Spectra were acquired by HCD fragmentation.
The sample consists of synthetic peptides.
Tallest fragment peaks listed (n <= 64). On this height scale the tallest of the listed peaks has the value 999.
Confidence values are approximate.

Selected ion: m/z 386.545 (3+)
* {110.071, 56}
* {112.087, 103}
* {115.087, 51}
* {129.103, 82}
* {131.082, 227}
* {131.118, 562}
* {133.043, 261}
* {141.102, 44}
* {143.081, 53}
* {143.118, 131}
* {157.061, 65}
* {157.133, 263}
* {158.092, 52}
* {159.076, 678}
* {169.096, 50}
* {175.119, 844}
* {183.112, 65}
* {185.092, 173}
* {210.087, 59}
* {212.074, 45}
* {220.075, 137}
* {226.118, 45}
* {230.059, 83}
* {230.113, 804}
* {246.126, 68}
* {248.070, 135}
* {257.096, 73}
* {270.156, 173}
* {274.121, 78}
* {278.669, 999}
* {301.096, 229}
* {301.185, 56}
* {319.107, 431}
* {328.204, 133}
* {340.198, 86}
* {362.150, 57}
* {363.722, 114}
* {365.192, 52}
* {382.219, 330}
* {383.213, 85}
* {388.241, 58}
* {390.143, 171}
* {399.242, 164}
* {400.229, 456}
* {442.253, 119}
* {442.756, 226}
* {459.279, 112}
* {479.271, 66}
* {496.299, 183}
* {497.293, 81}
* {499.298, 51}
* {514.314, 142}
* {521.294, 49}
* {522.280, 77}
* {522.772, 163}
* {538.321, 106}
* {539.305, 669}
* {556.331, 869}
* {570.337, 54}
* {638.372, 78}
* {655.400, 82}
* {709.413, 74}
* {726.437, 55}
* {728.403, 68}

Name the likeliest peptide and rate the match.
LC(cam)SAAVPAGRR (very high, 99%)

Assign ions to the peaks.
ion	m/z
immonium R-NH3	112.087
internal-AA-CO	115.087
internal-SA-CO	131.082
immonium C(cam)	133.043
internal-PA-CO	141.102
internal-AA	143.081
y1-NH3	158.092
internal-SA	159.076
internal-PA	169.096
y1	175.119
internal-C(cam)S-CO	220.075
internal-PAG	226.118
internal-C(cam)S-H2O	230.059
internal-SAA	230.113
a2	246.126
internal-C(cam)S	248.070
y5-NH3^2	270.156
b2	274.121
y5^2	278.669
internal-C(cam)SA-H2O	301.096
internal-C(cam)SA	319.107
y6^2	328.204
y7^2	363.722
internal-PAGR	382.219
y3	388.241
internal-C(cam)SAA	390.143
y8^2	399.242
y4-NH3	442.253
y9^2	442.756
y4	459.279
y10^2	522.772
y5-NH3	539.305
y5	556.331
y6-NH3	638.372
y6	655.400
y7-NH3	709.413
y7	726.437

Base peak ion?
Identity of m/z 278.669: y5^2 - the last 5 residues (PAGRR), charge 2+.

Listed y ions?
y1, y3, y4, y5, y6, y7, y8, y9 and y10.

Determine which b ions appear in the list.
b2.

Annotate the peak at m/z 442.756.
The annotation at m/z 442.756 is y9^2, which stands for the last 9 residues (SAAVPAGRR), charge 2+.